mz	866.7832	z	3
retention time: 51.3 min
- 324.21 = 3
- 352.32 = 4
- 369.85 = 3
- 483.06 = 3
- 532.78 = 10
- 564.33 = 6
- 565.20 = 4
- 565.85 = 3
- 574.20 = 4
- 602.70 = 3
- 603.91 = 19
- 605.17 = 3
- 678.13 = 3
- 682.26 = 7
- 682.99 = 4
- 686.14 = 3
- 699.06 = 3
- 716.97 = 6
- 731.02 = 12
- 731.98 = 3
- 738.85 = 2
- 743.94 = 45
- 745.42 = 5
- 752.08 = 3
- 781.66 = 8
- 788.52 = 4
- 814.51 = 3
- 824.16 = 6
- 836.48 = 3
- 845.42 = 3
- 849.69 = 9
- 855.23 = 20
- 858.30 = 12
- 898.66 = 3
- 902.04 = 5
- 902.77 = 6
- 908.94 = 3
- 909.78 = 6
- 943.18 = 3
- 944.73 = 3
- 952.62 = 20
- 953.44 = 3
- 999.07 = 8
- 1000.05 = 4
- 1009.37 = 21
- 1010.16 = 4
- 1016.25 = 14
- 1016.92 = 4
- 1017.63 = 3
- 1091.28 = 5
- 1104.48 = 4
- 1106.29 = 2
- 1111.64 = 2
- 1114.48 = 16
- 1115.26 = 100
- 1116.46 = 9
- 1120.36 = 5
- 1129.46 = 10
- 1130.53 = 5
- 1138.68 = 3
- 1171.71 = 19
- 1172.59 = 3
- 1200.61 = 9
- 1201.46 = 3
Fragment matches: {"y13++": 731.02, "y14++": 788.52, "y17++": 908.94, "y19++": 1009.37, "y21++": 1115.26, "y21+++": 743.94, "y22++": 1171.71, "b11": 1138.68, "b16++": 858.30, "b5-H2O": 564.33, "y18++ or b9": 952.62}
Sequences that fit:
- QQIPDLSGLADFQFGPAWARPGAR, 0.90
Modifications: none | Formula: C118H176N34O33 | Precursor mass error: +5.3 ppm | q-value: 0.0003 | Organism: Akkermansia muciniphila | Residues the ladder does not order: P4-D5, L6-S7, G8-A10, F12-P16, A17-R24

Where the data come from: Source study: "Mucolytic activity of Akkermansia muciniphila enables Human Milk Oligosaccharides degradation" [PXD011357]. Sample species: Akkermansia muciniphila ATCC BAA-835. Sample conditions: strain: Muc T (ATCC BAA-835); material: cells; genotype: wild type; medium: basal medium with 0.5% purified mucin; time: 15 h. The digest was prepared with trypsin. For these measurements the instrument was LTQ Orbitrap and fragmentation was done by CID. Expect fragment mass errors of up to 0.5 m/z.